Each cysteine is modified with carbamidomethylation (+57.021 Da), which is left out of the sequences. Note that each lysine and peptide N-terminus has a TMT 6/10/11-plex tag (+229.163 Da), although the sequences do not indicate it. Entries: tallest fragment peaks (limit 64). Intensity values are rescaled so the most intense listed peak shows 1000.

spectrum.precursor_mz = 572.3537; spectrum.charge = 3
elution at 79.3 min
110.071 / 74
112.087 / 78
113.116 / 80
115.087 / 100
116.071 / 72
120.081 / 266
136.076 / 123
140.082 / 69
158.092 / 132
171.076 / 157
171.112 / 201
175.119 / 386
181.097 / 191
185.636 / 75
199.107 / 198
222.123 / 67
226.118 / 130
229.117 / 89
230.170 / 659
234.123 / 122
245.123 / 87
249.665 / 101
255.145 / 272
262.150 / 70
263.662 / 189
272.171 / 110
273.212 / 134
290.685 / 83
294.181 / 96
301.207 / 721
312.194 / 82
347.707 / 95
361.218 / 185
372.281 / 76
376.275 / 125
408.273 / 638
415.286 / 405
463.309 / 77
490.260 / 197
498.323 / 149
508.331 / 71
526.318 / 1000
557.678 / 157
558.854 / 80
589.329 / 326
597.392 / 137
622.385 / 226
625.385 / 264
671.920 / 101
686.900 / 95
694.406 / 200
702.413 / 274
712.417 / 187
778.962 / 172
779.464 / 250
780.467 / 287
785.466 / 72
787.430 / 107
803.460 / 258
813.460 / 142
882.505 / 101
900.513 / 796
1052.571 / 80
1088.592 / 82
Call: IKDISEVVTPR
Estimated probability: 99%
Next best: none
Formula: C71[13C]8H137N17[15N]2O22
Matched intensity: 30%
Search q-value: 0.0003
From protein: Complement factor B (CFB, A0A8C0RS56)
Position in protein: 702-712
Species: Canis lupus
Measured neutral mass: 1714.039 Da
Order not fixed by the main ion series: K2-D3, E6-V7
Labelled peaks:
110.071 / 74 <none>
112.087 / 78 <imm R-NH3>
113.116 / 80 <none>
115.087 / 100 <none>
116.071 / 72 <none>
120.081 / 266 <none>
136.076 / 123 <none>
140.082 / 69 <none>
158.092 / 132 <y1-NH3>
171.076 / 157 <none>
171.112 / 201 <none>
175.119 / 386 <y1>
181.097 / 191 <none>
185.636 / 75 <none>
199.107 / 198 <none>
222.123 / 67 <none>
226.118 / 130 <none>
229.117 / 89 <none>
230.170 / 659 <cleaved tag>
234.123 / 122 <none>
245.123 / 87 <none>
249.665 / 101 <none>
255.145 / 272 <y2-NH3>
262.150 / 70 <none>
263.662 / 189 <none>
272.171 / 110 <y2>
273.212 / 134 <none>
290.685 / 83 <none>
294.181 / 96 <none>
301.207 / 721 <none>
312.194 / 82 <none>
347.707 / 95 <none>
361.218 / 185 <none>
372.281 / 76 <none>
376.275 / 125 <none>
408.273 / 638 <b3++>
415.286 / 405 <none>
463.309 / 77 <none>
490.260 / 197 <none>
498.323 / 149 <none>
508.331 / 71 <b5++>
526.318 / 1000 <none>
557.678 / 157 <none>
558.854 / 80 <none>
589.329 / 326 <none>
597.392 / 137 <none>
622.385 / 226 <b7++>
625.385 / 264 <none>
671.920 / 101 <b8++>
686.900 / 95 <y10++>
694.406 / 200 <none>
702.413 / 274 <none>
712.417 / 187 <none>
778.962 / 172 <none>
779.464 / 250 <none>
780.467 / 287 <none>
785.466 / 72 <none>
787.430 / 107 <y7>
803.460 / 258 <none>
813.460 / 142 <none>
882.505 / 101 <y8-H2O>
900.513 / 796 <y8>
1052.571 / 80 <none>
1088.592 / 82 <none>
Further peaks fit a co-eluting peptide: APQVSTPTLVEVSR/3 at m/z 571.66, with y2 262.150, y3 361.218, y4 490.260, b3 526.318, y5 589.329, b4 625.385, y6 702.413, b5 712.417, y7 803.460, b6 813.460, y10 1088.592

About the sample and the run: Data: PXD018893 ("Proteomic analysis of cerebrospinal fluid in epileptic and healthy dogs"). Material from Canis lupus familiaris was analysed. The sample: material: cerebrospinal fluid. Digest: trypsin. The mass spectrometer was Q Exactive Plus.